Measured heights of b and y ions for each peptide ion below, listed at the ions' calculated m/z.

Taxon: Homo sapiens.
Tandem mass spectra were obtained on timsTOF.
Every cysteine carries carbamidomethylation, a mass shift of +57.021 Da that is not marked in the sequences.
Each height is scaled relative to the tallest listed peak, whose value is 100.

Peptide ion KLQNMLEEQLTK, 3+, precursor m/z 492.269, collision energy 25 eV
(248.160,19) "y2"
(361.245,18) "y3"
(370.245,22) "b3"
(484.288,26) "b4"
(489.303,27) "y4"
(493.752,17) "b8++"
(496.260,21) "y8++"
(615.328,100) "b5"
(617.311,12) "y10++"
(618.346,39) "y5"
(728.412,23) "b6"
(747.388,27) "y6"
(857.455,15) "b7"
(860.472,13) "y7"
(1114.556,6) "b9"

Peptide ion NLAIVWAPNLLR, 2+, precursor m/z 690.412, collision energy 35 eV
(228.134,25) "b2"
(288.203,6) "y2"
(299.171,100) "b3"
(412.255,27) "b4"
(511.324,21) "b5"
(515.330,12) "y4"
(612.383,30) "y5"
(683.420,50) "y6"
(697.403,4) "b6"
(768.440,8) "b7"
(869.499,90) "y7"
(968.568,27) "y8"
(1081.652,29) "y9"
(1152.689,11) "y10"

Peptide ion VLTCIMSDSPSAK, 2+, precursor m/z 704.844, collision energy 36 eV
(314.207,34) "b3"
(402.235,44) "y4"
(474.238,47) "b4"
(489.267,49) "y5"
(587.322,24) "b5"
(604.294,48) "y6"
(691.326,69) "y7"
(822.366,100) "y8"
(935.450,47) "y9"
(1095.481,67) "y10"
(1196.529,39) "y11"

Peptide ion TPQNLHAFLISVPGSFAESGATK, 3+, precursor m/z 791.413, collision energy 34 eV
(376.219,36) "y4"
(381.698,32) "b7++"
(455.233,27) "b8++"
(463.251,29) "y5"
(511.775,56) "b9++"
(526.256,74) "y11++"
(554.293,12) "b5"
(568.317,100) "b10++"
(575.791,29) "y12++"
(592.294,41) "y6"
(611.833,51) "b11++"
(661.367,29) "b12++"
(663.331,17) "y7"
(691.352,13) "b6"
(738.404,26) "b14++"
(762.389,18) "b7"
(810.399,20) "y8"
(897.431,22) "y9"
(909.458,6) "b8"
(954.453,29) "y10"
(955.494,21) "b18++"
(1022.542,21) "b9"
(1023.536,28) "y20++"
(1027.521,26) "b20++"
(1051.505,86) "y11"
(1063.039,18) "b21++"
(1087.566,21) "y21++"
(1135.626,8) "b10"
(1150.574,11) "y12"
(1222.658,13) "b11"
(1237.606,13) "y13"
(1321.726,16) "b12"
(1350.690,10) "y14"

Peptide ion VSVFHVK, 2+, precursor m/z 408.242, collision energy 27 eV
(246.181,25) "y2"
(383.240,12) "y3"
(433.245,36) "b4"
(530.309,12) "y4"
(570.303,52) "b5"
(629.377,26) "y5"
(669.372,17) "b6"
(716.409,100) "y6"

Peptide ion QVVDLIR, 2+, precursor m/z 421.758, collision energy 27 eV
(288.203,23) "y2"
(401.287,34) "y3"
(516.314,90) "y4"
(615.382,100) "y5"
(714.451,35) "y6"

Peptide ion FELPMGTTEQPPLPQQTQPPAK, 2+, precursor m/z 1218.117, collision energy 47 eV
(412.255,78) "y4"
(540.314,70) "y5"
(641.362,35) "y6"
(776.365,39) "b7"
(877.412,28) "b8"
(994.532,62) "y9"
(1134.514,100) "b10"
(1301.721,80) "y12"
(1429.780,31) "y13"
(1441.703,71) "b13"

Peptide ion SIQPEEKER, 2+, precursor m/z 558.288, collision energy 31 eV
(304.162,78) "y2"
(329.182,44) "b3"
(561.299,38) "y4"
(690.342,46) "y5"
(787.394,100) "y6"
(915.453,82) "y7"

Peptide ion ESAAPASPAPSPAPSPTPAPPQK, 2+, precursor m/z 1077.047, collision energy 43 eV
(359.156,46) "b4"
(469.277,72) "y4"
(527.246,38) "b6"
(614.278,100) "b7"
(637.367,51) "y6"
(782.368,80) "b9"
(835.467,59) "y8"
(1019.552,22) "y10"
(1134.543,18) "b13"
(1187.642,35) "y12"
(1442.764,55) "y15"
(1539.817,48) "y16"